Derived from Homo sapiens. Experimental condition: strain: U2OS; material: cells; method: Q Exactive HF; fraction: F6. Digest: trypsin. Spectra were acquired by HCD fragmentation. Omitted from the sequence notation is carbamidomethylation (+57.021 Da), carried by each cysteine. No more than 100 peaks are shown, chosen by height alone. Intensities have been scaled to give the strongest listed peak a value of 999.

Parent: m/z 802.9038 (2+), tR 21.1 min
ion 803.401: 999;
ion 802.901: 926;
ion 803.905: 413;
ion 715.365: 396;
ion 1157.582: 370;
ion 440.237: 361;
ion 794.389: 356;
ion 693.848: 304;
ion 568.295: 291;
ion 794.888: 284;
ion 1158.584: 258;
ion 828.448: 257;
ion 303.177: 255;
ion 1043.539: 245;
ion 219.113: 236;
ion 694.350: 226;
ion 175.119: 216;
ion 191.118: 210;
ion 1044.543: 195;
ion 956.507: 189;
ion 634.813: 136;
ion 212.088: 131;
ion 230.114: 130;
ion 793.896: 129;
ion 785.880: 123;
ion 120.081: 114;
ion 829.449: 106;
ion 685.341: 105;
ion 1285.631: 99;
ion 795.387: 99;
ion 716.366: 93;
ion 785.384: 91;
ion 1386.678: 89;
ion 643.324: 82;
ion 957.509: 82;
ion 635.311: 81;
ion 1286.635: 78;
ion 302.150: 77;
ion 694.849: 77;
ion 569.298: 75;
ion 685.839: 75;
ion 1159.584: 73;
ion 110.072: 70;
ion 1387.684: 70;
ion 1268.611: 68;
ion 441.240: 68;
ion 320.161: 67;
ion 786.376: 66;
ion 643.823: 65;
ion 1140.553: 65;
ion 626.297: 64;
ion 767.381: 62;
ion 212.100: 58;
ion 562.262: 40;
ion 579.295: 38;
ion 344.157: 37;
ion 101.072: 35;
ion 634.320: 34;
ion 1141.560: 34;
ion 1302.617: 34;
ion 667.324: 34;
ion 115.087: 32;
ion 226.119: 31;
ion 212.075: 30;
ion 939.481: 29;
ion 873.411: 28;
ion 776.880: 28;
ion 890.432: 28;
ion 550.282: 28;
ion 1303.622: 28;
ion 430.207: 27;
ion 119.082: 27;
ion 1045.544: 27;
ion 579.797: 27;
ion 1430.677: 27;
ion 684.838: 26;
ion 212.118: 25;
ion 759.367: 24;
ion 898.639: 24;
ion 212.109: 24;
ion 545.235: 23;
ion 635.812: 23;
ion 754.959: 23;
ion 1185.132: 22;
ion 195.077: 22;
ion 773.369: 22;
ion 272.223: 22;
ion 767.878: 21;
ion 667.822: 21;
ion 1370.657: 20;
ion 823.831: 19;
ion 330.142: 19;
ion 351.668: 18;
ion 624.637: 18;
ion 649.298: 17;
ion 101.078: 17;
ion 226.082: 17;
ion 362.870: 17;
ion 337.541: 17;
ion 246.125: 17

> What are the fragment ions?
parent++ isotope 803.401; parent++ 802.901; parent++ 2nd isotope 803.905; y5 715.365; y9 1157.582; y3 440.237; parent-NH3++ 794.389; y11++ 693.848; y4 568.295; parent-NH3++ isotope 794.888; y9 isotope 1158.584; y6 828.448; y2 303.177; y8 1043.539; b2 219.113; y11++ isotope 694.350; y1 175.119; a2 191.118; y8 isotope 1044.543; y7 956.507; y10-NH3++ 634.813; int(TQ) 230.114; parent-H2O++ 793.896; immonium F 120.081; y6 isotope 829.449; y11-NH3++ 685.341; y10 1285.631; parent-NH3++ 2nd isotope 795.387; y5 isotope 716.366; y11 1386.678; y10++ 643.324; y7 isotope 957.509; y10-NH3++ isotope 635.311; y10 isotope 1286.635; b3-H2O 302.150; y11++ 2nd isotope 694.849; y4 isotope 569.298; y11-NH3++ isotope 685.839; y9 2nd isotope 1159.584; immonium H 110.072; y11 isotope 1387.684; y10-NH3 1268.611; y3 isotope 441.240; b3 320.161; y10++ isotope 643.823; y9-NH3 1140.553; y12++ 767.381; b5 562.262; y9++ 579.295; int(TQN) 344.157; immonium Q 101.072; y10-H2O++ 634.320; y9-NH3 isotope 1141.560; b11 1302.617; y7-NH3 939.481; b8-NH3 873.411; b8 890.432; y4-H2O 550.282; b11 isotope 1303.622; b4-H2O 430.207; y8 2nd isotope 1045.544; y9++ isotope 579.797; b12 1430.677; y11-H2O++ 684.838; b5-NH3 545.235; y10-NH3++ 2nd isotope 635.812; y12++ isotope 767.878; int(QNS) 330.142; b6 649.298

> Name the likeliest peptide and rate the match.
{"AFTQNSQLFQHQR": 0.99}

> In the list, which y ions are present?
y1, y2, y3, y4, y5, y6, y7, y8, y9, y10, y11 and y12.

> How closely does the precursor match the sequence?
The computed m/z is 802.9000; the error is therefore +4.7 ppm.